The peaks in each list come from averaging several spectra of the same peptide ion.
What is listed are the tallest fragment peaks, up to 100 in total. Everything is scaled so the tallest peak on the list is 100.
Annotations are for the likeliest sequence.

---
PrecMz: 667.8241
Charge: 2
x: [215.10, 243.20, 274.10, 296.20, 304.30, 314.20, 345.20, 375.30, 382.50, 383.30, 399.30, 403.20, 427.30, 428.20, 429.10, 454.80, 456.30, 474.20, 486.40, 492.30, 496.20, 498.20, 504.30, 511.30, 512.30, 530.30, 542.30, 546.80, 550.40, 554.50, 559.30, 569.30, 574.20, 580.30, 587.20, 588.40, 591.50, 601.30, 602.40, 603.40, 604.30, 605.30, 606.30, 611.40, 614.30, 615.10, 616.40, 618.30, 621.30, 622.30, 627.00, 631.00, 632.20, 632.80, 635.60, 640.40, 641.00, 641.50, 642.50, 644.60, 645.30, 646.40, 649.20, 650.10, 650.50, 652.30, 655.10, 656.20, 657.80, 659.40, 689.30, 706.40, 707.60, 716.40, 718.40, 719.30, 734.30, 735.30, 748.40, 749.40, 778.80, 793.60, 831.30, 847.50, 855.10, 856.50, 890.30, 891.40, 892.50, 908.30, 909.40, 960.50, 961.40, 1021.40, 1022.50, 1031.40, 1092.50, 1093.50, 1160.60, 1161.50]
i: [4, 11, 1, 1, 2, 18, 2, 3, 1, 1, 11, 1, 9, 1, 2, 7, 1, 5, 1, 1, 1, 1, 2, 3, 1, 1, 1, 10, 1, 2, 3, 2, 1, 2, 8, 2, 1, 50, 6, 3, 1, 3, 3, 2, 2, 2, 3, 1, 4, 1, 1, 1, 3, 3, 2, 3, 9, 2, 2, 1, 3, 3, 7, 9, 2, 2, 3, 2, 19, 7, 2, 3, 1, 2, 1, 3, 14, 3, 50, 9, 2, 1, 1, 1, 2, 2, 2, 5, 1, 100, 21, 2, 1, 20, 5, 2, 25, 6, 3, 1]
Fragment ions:
375.30  y3 +AER
504.30  y4 +E
601.30  y5 +P
748.40  y6 +F
908.30  y7 +C[Carbamidomethyl]
454.80  y7++
1021.40  y8 +I
511.30  y8++
1092.50  y9 +A
546.80  y9++
243.20  b2 +LE
314.20  b3 +A
427.30  b4 +I
587.20  b5 +C[Carbamidomethyl]
734.30  b6 +F
1160.60  b10
891.40  y7-NH3
716.40  b6-H2O
215.10  a2
399.30  a4
559.30  a5
706.40  a6
428.20  b4 isotope
602.40  y5 isotope
735.30  b6 isotope
749.40  y6 isotope
892.50  y7-NH3 isotope
909.40  y7 isotope
1022.50  y8 isotope
1093.50  y9 isotope
1161.50  b10 isotope
Suggested sequence: LEAIC[Carbamidomethyl]FPEAER (near certain)
Mods: carbamidomethylation on C5; Chemical formula: C58H91N15O19S; Monoisotopic mass: 1333.6336 Da; Protein match: Uncharacterized N-acetyltransferase C9.02c (SPAC9.02c, Q9UT25); Residues: 18-28; Protein's organism: Schizosaccharomyces pombe; Residues the ladder does not order: L1-E2, A9-E10

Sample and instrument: Species: Schizosaccharomyces pombe. These are CID spectra. The fragment scans are low resolution (about ±0.5 m/z).